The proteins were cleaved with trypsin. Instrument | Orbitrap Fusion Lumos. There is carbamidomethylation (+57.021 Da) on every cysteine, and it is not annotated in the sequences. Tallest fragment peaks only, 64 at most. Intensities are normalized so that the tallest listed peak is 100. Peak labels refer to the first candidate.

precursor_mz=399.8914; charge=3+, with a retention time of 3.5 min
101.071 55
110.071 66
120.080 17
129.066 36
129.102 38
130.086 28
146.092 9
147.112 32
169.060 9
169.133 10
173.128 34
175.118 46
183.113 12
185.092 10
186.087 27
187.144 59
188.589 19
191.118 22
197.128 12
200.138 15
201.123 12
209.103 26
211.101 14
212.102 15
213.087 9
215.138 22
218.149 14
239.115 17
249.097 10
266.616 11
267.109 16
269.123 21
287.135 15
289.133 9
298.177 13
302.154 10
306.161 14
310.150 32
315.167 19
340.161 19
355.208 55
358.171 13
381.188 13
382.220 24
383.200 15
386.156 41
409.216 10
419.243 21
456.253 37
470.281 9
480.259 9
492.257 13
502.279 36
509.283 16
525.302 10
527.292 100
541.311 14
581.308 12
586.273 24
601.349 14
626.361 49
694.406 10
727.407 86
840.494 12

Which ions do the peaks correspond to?
a2 at 101.071, H immonium at 110.071, b2 at 129.066, y1-H2O at 129.102, y1-NH3 at 130.086, y1 at 147.112, internal GQ at 186.087, internal TI-CO at 187.144, internal TI-H2O at 197.128, y2-H2O at 200.138, y2-NH3 at 201.123, internal HA at 209.103, internal TI at 215.138, y2 at 218.149, b3-H2O at 239.115, internal GQT-H2O at 269.123, internal GQT at 287.135, internal ATH at 310.150, b4-H2O at 340.161, y3 at 355.208, b4 at 358.171, internal ATHA at 381.188, internal VATH at 409.216, y4 at 456.253, y5-H2O at 509.283, y5 at 527.292, y6 at 626.361, y7 at 727.407, y8 at 840.494

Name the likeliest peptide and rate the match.
AGQTITVATHAK
Confidence in the match: 0.99